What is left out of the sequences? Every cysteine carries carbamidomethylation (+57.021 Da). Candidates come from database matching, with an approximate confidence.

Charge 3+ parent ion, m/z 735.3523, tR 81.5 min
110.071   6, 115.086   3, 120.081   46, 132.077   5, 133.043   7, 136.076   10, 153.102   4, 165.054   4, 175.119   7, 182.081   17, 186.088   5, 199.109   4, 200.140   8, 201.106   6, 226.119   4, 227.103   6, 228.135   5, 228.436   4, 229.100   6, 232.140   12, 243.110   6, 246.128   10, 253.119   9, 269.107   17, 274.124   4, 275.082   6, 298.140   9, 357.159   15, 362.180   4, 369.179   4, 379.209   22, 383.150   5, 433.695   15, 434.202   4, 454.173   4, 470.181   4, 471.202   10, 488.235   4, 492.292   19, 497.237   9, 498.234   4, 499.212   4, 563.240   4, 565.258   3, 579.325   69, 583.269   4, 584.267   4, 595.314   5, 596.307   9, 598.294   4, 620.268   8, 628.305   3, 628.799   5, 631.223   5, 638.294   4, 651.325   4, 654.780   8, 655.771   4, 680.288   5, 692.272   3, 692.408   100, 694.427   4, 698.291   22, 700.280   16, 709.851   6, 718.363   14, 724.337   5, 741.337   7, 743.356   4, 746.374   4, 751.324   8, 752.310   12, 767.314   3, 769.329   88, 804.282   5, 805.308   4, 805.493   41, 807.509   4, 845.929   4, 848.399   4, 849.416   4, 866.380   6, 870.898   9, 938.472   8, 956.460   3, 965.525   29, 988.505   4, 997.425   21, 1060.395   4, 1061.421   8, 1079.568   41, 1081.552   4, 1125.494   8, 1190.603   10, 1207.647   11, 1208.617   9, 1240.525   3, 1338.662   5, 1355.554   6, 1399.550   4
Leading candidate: MHNSLDAPMQNCIISIFGR
P(correct): 0.99
PTMs: only the fixed ones | Elemental formula: C93H150N28O28S3 | Calculated monoisotopic mass: 2203.0336 Da | Precursor error: +0.6 ppm | Matched intensity: 72% | Backbone bonds with an ion: 17 of 18 | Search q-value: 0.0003 | Protein: Protein 4.2 (Epb42, A6HPL9) | Organism: Rattus norvegicus | Neutral mass: 2203.035 Da | Residues the ladder does not order: M1-H2
Fragment annotation: 110.071 -> imm(H), 120.081 -> imm(F), 133.043 -> imm(C(cam)), 175.119 -> y1, 201.106 -> int(PM-CO), 229.100 -> int(PM), 232.140 -> y2, 243.110 -> int(QN), 246.128 -> int(CI-CO), 269.107 -> b2, 274.124 -> int(CI), 275.082 -> int(NC), 357.159 -> int(PMQ), 362.180 -> y3-NH3, 379.209 -> y3, 383.150 -> b3, 433.695 -> b8^2+, 470.181 -> b4, 471.202 -> int(PMQN), 492.292 -> y4, 499.212 -> b9^2+, 563.240 -> b10^2+, 565.258 -> b5-H2O, 579.325 -> y5, 583.269 -> b5, 595.314 -> y10-H2O^2+, 620.268 -> b11^2+, 680.288 -> b6-H2O, 692.408 -> y6, 698.291 -> b6, 700.280 -> b12^2+, 709.851 -> y12-NH3^2+, 718.363 -> y12^2+, 741.337 -> a7, 751.324 -> b7-H2O, 752.310 -> b7-NH3, 769.329 -> b7, 805.493 -> y7, 866.380 -> b8, 965.525 -> y8, 997.425 -> b9, 1079.568 -> y9, 1125.494 -> b10, 1190.603 -> y10-NH3, 1338.662 -> y11, 1399.550 -> b12

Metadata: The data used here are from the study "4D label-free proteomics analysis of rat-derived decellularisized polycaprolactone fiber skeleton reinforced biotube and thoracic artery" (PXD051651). The sample was sourced from Rattus norvegicus. Experimental condition: material: decellularized polycaprolactone fiber reinforced biotube. Digestion was done with trypsin. Which instrument and fragmentation? Orbitrap Fusion and HCD.